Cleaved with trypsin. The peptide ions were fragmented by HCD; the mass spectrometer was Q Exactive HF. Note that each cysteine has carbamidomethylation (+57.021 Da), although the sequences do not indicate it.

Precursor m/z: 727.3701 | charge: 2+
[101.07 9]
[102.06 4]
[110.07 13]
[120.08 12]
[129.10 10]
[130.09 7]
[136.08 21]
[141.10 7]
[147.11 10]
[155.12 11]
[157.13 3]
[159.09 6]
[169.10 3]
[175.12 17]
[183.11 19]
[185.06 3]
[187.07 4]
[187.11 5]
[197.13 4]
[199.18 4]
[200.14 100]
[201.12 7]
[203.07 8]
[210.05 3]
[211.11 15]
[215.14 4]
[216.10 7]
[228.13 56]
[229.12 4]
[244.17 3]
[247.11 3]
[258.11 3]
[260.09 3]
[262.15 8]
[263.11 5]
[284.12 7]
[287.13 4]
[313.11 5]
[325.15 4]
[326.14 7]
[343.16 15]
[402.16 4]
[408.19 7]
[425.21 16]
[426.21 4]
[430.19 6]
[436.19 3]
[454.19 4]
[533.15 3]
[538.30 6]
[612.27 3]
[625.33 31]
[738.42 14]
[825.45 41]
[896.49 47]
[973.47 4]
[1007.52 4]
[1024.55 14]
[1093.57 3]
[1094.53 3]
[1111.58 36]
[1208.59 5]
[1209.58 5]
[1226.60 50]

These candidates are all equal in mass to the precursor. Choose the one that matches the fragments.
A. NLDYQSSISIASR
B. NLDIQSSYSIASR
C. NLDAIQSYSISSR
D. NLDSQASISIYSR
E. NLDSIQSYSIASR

Answer: D

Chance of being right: 99%
Fragment matches: 200.14 (a2), 228.13 (b2), 1226.60 (y11), 896.49 (y8), 825.45 (y7), 1111.58 (y10), 625.33 (y5), 136.08 (imm(Y)), 183.11 (internal SI-H2O), 175.12 (y1), 425.21 (y3), 211.11 (b2-NH3), 343.16 (b3), 738.42 (y6), 1024.55 (y9), 101.07 (imm(Q)), 262.15 (y2), 203.07 (internal DS), 326.14 (b3-NH3), 216.10 (internal SQ), 408.19 (y3-NH3), 201.12 (internal SI), 538.30 (y4), 430.19 (b4), 1209.58 (y11-NH3), 1208.59 (y11-H2O), 325.15 (b3-H2O), 1007.52 (y9-NH3), 287.13 (internal SQA), 402.16 (internal DSQA), 229.12 (internal LD), 612.27 (b6-NH3), 185.06 (internal DS-H2O), 1093.57 (y10-H2O)